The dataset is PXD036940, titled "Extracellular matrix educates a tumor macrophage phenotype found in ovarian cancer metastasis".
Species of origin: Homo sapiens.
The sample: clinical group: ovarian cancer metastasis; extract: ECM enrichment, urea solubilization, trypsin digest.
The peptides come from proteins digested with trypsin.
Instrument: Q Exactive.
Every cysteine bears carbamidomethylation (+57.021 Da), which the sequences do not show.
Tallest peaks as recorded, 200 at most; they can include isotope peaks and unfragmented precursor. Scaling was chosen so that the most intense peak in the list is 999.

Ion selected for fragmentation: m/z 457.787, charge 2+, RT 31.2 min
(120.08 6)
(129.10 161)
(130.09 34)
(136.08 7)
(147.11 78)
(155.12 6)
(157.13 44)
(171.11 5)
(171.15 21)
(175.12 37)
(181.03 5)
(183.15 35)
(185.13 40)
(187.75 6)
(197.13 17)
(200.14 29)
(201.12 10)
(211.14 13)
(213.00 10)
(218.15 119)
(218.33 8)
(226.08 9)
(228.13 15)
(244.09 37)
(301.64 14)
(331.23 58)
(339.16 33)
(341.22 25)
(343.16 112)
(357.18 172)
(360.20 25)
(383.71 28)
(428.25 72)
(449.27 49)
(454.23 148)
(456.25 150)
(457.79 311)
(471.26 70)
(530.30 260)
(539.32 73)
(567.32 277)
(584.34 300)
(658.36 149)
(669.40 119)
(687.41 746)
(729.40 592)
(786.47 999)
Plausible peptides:
1. KVENLIAK, confident
Modifications: none
Intensity explained: 73%
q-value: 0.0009
Source protein: Laminin subunit beta-1 (LAMB1, P07942)
Position in protein: 1700-1707
Measured neutral mass: 913.559 Da
Order not shown by the fragments: E3-N4
Peak annotations: y1 at 147.11, y2 at 218.15, y3 at 331.23, y6 at 687.41, y7 at 786.47, b4 at 471.26, b5 at 584.34, y1-H2O at 129.10, y1-NH3 at 130.09, y2-H2O at 200.14, y2-NH3 at 201.12, b2-NH3 at 211.14, b4-NH3 at 454.23, b5-NH3 at 567.32, prec-NH3++ at 449.27, prec++ at 457.79, int IA-CO at 157.13, int IA at 185.13, int EN-H2O at 226.08, int NL at 228.13, int EN at 244.09, int ENL-H2O at 339.16, int NLI at 341.22, int VEN at 343.16, int ENL at 357.18, int VENL at 456.25